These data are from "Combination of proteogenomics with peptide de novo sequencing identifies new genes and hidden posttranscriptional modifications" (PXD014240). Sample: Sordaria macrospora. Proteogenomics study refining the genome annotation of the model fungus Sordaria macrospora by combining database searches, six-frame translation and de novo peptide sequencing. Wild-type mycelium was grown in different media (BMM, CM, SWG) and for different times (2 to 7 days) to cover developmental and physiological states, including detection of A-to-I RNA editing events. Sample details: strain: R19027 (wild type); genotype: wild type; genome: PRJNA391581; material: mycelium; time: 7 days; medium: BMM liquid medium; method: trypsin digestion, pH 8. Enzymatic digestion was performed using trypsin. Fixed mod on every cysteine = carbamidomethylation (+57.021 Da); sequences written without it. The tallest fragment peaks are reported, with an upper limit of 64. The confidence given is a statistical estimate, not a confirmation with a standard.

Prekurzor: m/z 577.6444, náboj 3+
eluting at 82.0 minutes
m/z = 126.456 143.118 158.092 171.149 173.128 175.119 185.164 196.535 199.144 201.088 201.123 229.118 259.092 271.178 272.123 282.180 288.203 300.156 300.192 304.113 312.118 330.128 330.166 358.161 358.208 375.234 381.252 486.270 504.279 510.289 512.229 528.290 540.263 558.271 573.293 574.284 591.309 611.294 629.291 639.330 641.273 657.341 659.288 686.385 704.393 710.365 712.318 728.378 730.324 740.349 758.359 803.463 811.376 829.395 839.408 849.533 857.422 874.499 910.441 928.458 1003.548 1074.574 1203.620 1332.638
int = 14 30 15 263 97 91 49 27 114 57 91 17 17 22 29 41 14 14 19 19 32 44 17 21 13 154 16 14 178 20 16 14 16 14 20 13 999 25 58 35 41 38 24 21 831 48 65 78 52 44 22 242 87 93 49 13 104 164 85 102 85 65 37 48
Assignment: VVTVEEAEAVISESIR
Assignment confidence: 99%
Mods: none; Elemental formula: C74H127N19O28; Error: +0.9 ppm; Explained intensity: 86%; Bond coverage: 13 of 15; From protein: Uncharacterized protein (SMACR_07974, A0A8S8ZUF5); Protein positions: 592-607; Taxon: Sordaria macrospora; Measured neutral mass: 1729.911 Da
Ions assigned: y(1)-NH3 at 158.092, a(2) at 171.149, int VT-CO at 173.128, y(1) at 175.119, b(2) at 199.144, int EA at 201.088, int VT at 201.123, int VE at 229.118, int EE at 259.092, y(2)-NH3 at 271.178, int AEA at 272.123, b(3)-H2O at 282.180, y(2) at 288.203, int EAV at 300.156, b(3) at 300.192, int SES at 304.113, int EEA-H2O at 312.118, int EEA at 330.128, int TVE at 330.166, int VEE at 358.161, y(3)-NH3 at 358.208, y(3) at 375.234, b(4)-H2O at 381.252, y(4)-H2O at 486.270, y(4) at 504.279, b(5)-H2O at 510.289, y(5)-H2O at 573.293, y(5)-NH3 at 574.284, y(5) at 591.309, b(6)-H2O at 639.330, b(6) at 657.341, y(6)-H2O at 686.385, y(6) at 704.393, b(7)-H2O at 710.365, b(7) at 728.378, y(7) at 803.463, b(8)-H2O at 839.408, b(8) at 857.422, y(8) at 874.499, b(9)-H2O at 910.441, b(9) at 928.458, y(9) at 1003.548, y(10) at 1074.574, y(11) at 1203.620